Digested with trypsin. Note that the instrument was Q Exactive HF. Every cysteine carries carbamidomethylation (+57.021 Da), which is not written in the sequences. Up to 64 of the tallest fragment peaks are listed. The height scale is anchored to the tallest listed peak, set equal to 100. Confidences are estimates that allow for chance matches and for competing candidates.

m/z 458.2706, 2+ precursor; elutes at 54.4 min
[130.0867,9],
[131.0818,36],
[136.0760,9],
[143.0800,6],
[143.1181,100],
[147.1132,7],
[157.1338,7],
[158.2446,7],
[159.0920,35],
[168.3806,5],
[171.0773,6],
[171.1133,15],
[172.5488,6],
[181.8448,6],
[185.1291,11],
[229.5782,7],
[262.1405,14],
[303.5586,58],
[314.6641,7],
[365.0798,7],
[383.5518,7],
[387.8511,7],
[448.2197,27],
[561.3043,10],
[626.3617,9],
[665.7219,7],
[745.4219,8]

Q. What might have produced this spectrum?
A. AVLALWDK
Estimated confidence: 99%
Alternatives: none in contention

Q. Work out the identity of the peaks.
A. 143.1181: a2, 159.0920: immonium W, 448.2197: y3, 171.1133: b2, 262.1405: y2, 185.1291: int LA, 561.3043: y4, 130.0867: y1-NH3, 745.4219: y6, 157.1338: int LA-CO, 147.1132: y1